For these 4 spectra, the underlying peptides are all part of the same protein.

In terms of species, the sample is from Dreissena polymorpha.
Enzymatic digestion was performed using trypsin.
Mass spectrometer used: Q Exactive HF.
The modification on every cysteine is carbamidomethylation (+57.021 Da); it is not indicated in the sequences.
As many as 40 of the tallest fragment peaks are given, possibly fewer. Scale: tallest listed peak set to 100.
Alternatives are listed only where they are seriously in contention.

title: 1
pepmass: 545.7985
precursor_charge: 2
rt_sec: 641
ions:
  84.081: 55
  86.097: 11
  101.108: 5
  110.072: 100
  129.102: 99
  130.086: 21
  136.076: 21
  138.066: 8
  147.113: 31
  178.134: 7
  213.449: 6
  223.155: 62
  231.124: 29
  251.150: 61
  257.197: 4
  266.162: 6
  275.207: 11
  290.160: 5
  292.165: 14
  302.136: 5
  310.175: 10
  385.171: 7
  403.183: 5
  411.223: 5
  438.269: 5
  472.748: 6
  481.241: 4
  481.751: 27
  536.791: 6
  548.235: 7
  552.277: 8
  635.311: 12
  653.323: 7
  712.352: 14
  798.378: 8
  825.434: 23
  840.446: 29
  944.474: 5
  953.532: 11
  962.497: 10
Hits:
1. HLTEATYKK - 99%
Ion assignments: 84.081 Imm-K-NH3, 86.097 Imm-L/I, 101.108 Imm-K, 110.072 Imm-H, 129.102 y1-H2O, 130.086 y1-NH3, 136.076 Imm-Y, 147.113 y1, 223.155 a2, 251.150 b2, 257.197 y2-H2O, 275.207 y2, 292.165 internal YK, 302.136 internal TEA, 403.183 internal TEAT, 438.269 y3, 472.748 b8++, 481.241 b4, 536.791 precursor-H2O++, 552.277 b5, 635.311 b6-H2O, 653.323 b6, 798.378 b7-H2O, 840.446 y7, 944.474 b8, 953.532 y8

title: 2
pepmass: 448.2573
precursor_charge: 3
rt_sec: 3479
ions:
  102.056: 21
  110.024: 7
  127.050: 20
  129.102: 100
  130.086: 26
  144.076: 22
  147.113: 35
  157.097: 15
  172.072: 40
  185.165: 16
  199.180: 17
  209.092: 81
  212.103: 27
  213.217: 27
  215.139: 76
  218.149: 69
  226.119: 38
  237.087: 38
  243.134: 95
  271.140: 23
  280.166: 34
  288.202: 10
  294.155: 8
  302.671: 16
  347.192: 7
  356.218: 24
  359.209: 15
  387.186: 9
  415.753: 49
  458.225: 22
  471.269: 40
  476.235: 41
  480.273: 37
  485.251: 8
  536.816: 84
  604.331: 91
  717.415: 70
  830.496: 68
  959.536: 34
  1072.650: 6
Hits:
1. NGVLEIIKEEAK - 99%
Ion assignments: 102.056 Imm-E, 129.102 y1-H2O, 130.086 y1-NH3, 144.076 a2, 147.113 y1, 157.097 internal GV, 172.072 b2, 215.139 internal LE-CO, 218.149 y2, 243.134 internal LE, 271.140 b3, 294.155 y5-NH3++, 302.671 y5++, 347.192 y3, 356.218 internal LEI, 359.209 y6++, 387.186 internal KEE, 415.753 y7++, 458.225 y4-H2O, 471.269 y8-H2O++, 476.235 y4, 480.273 y8++, 536.816 y9++, 604.331 y5, 717.415 y6, 830.496 y7, 959.536 y8

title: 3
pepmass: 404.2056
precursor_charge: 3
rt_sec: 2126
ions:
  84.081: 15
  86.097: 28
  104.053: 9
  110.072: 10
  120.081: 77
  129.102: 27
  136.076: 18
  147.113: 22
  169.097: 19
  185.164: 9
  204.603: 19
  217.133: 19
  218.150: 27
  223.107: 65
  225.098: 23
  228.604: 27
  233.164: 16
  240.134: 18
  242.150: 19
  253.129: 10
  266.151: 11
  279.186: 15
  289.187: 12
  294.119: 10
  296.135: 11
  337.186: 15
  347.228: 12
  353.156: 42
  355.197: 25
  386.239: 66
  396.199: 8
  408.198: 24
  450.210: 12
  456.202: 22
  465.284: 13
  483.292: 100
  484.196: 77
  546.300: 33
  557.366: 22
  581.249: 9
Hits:
1. SHAGMPFPPAAK - 99%
Ion assignments: 84.081 Imm-K-NH3, 104.053 Imm-M, 110.072 Imm-H, 120.081 Imm-F, 129.102 y1-H2O, 147.113 y1, 169.097 internal PA, 218.150 y2, 225.098 b2, 240.134 internal PAA, 242.150 y5++, 266.151 internal PPA, 289.187 y3, 296.135 b3, 337.186 internal PPAA, 353.156 b4, 386.239 y4, 456.202 a5, 483.292 y5, 484.196 b5, 581.249 b6

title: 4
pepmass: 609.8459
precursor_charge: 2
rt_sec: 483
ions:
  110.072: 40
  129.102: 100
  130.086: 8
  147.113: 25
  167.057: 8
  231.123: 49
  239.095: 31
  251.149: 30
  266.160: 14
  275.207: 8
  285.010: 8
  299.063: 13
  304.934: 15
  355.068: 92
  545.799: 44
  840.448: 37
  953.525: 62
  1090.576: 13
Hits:
1. KHLTEATYKK - 99%
Ion assignments: 110.072 Imm-H, 129.102 y1-H2O, 130.086 y1-NH3, 147.113 y1, 251.149 internal HL, 266.160 b2, 275.207 y2, 545.799 y9++, 840.448 y7, 953.525 y8, 1090.576 y9

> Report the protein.
Arginine kinase (DPMN_045310, A0A9D4I1A3).

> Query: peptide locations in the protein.
KHLTEATYKK (76-85), HLTEATYKK (77-85), SHAGMPFPPAAK (183-194), NGVLEIIKEEAK (397-408).

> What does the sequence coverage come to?
Of 765 residues, they cover 34 (4%).